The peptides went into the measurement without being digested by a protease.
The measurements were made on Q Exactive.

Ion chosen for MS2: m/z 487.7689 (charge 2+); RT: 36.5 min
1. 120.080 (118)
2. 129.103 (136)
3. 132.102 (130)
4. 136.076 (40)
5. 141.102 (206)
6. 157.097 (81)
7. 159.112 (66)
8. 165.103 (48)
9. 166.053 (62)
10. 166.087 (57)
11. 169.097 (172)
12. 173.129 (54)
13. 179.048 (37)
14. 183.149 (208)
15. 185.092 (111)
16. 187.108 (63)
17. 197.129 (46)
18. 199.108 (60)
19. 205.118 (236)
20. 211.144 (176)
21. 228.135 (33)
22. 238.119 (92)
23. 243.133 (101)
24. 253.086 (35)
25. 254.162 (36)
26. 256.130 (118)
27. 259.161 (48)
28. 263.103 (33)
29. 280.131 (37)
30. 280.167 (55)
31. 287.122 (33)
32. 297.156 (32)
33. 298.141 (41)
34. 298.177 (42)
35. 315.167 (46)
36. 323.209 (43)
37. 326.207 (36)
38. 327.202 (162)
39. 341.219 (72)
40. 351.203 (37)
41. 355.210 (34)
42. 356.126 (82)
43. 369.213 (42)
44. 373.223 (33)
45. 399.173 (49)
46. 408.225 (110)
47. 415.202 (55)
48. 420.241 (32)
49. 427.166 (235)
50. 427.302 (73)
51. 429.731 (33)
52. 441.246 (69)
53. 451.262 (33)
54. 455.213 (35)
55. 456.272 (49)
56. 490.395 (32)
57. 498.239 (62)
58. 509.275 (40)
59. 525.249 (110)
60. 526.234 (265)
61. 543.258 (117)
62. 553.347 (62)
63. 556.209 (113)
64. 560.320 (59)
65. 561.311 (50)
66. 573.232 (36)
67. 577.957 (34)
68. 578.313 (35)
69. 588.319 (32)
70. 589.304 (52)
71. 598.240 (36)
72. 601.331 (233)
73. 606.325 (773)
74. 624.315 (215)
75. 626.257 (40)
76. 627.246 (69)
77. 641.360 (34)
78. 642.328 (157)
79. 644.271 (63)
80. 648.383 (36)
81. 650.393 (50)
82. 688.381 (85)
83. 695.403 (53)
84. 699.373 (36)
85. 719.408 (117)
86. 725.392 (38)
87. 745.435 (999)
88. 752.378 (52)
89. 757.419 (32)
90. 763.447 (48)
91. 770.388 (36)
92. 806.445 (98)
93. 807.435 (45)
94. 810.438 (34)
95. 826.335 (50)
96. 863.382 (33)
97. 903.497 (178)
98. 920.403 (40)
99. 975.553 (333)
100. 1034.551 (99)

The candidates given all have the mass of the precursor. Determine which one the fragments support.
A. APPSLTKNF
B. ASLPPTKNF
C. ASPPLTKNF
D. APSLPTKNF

Option D.

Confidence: 0.99
Ion assignments:
y5+: 606.33
a2+: 141.10
y8+: 903.50
b2+: 169.10
int. PTK: 327.20
Imm-F: 120.08
b3+: 256.13
y6+: 719.41
y3+: 408.23
y7+: 806.45
b3-H2O+: 238.12
a4+: 341.22
int. PTKN: 441.25
y1+: 166.09
int. PSL-H2O: 280.17
b7+: 695.40
y5-NH3+: 589.30
int. PSL: 298.18
b4+: 369.21
y4+: 509.28
b4-H2O+: 351.20
y2+: 280.13
a3+: 228.14
y2-NH3+: 263.10
y5-H2O+: 588.32